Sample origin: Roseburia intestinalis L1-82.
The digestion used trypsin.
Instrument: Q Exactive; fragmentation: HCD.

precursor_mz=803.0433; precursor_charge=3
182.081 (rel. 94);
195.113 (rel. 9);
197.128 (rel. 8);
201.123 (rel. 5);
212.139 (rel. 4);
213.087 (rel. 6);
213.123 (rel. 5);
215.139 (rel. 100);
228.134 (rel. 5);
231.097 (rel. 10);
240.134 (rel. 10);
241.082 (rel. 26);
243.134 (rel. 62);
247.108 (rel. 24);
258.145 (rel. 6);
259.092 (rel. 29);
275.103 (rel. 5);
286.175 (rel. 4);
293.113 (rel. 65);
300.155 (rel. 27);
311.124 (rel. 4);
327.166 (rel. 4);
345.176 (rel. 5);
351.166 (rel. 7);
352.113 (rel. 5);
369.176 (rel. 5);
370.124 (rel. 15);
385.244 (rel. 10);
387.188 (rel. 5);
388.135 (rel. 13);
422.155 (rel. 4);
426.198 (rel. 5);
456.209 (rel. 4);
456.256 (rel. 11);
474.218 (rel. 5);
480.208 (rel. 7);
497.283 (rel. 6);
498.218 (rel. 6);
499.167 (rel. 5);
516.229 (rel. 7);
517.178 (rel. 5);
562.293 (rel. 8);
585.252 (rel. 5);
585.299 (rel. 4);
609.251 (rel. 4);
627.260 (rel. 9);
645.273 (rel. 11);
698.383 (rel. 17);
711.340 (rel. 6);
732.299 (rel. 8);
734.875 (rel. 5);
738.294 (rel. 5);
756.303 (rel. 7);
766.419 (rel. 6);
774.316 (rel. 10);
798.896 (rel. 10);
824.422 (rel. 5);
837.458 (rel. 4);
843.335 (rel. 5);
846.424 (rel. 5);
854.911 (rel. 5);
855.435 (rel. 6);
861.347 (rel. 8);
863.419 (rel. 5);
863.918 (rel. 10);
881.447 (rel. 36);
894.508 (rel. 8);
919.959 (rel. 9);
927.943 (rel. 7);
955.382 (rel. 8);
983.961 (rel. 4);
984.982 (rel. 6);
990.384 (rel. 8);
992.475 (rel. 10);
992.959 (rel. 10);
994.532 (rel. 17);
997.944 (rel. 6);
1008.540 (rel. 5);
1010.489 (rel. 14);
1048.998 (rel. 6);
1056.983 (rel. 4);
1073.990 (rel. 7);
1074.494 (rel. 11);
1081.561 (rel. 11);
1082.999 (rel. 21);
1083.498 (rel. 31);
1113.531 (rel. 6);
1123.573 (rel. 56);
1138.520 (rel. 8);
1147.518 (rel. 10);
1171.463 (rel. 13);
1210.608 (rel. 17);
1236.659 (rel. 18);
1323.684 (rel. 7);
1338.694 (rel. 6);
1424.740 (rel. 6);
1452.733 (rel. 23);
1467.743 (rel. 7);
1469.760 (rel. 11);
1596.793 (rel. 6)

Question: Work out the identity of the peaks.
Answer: 182.081 is y1+ +Y, 311.124 is y2+ +E, 955.382 is y7+, 1171.463 is y9+ +SE, 997.944 is y16++, 1082.999 is y18++ +GL, 1147.518 is y19++ +E, 243.134 is b2+ +IE, 300.155 is b3+ +G, 698.383 is b6+ +LER, 894.508 is b8+ +PV, 1008.540 is b9+ +N, 1123.573 is b10+ +D, 562.293 is b10++, 1236.659 is b11+ +I, 1323.684 is b12+ +S, 1452.733 is b13+ +E, 855.435 is b15++ +KE, 919.959 is b16++ +E, 1048.998 is b18++ +EE, 1113.531 is b19++ +E, 293.113 is y2-H2O+, 422.155 is y3-H2O+, 1073.990 is y18-H2O++, 1138.520 is y19-H2O++, 215.139 is a2+, 1424.740 is a13+, 197.128 is internal PV, 201.123 is internal IS, 231.097 is internal EE-CO, 240.134 is internal EK-H2O, 241.082 is internal EE-H2O, 258.145 is internal EK, 259.092 is internal EE, 327.166 is internal SEK-H2O, 345.176 is internal SEK, 369.176 is internal EKE-H2O, 370.124 is internal EEE-H2O, 387.188 is internal EKE, 388.135 is internal EEE, 426.198 is internal PVND, 456.256 is internal GLER, 474.218 is internal SEKE, 516.229 is internal EKEE, 517.178 is internal EEEE, 1074.494 is y18-H2O++ 13C, 1083.498 is y18++ 13C

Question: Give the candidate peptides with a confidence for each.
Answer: IEGLERPVNDISEKEEEEEY
Est. probability: 99%